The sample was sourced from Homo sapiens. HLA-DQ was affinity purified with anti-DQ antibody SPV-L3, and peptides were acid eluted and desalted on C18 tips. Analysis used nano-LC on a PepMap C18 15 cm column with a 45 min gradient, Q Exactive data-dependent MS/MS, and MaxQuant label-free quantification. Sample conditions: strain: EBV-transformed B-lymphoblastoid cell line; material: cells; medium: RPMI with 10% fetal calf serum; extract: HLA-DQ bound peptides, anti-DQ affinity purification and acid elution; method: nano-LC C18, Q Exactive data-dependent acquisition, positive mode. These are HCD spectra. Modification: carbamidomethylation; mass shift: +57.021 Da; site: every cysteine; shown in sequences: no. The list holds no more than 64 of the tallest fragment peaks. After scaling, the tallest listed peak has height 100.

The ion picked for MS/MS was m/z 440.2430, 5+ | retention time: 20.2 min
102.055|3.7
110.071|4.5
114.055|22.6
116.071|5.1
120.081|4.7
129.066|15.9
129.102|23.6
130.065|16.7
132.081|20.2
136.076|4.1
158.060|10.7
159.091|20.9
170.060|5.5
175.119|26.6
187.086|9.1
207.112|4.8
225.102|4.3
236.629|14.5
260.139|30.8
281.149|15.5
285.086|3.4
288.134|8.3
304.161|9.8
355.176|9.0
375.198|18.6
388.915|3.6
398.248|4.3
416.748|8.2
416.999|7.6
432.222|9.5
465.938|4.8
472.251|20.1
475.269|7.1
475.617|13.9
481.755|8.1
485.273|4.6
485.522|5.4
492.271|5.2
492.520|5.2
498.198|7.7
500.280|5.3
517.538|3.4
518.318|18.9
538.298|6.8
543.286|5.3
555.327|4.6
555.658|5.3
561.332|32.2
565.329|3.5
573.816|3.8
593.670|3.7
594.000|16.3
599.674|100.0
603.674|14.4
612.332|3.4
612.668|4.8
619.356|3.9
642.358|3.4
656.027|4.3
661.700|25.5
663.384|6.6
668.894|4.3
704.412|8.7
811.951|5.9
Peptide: [+42.0106]-ATWDEKAVTRRAKVAPAER
Reliability: confident, 99%
Lower-ranked matches: none
PTMs: acetylation on the N-terminus
Calculated mass: 2196.1763 Da
Share of listed intensity explained: 55%
Organism: Homo sapiens
Residues the ladder does not order: A7-K13
Annotation: Imm-E (102.055) | b1 (114.055) | Imm-W (159.091) | y1 (175.119) | y4(2+) (236.629) | int TW-CO (260.139) | int TW (288.134) | y2 (304.161) | y3 (375.198) | y4 (472.251) | y13(3+) (475.617) | b4-H2O (498.198) | y14(3+) (518.318) | y5 (543.286) | y15(3+) (561.332) | y16(3+) (599.674) | y11-NH3(2+) (619.356) | y6 (642.358) | y17(3+) (661.700) | y12-NH3(2+) (668.894) | y13-NH3(2+) (704.412)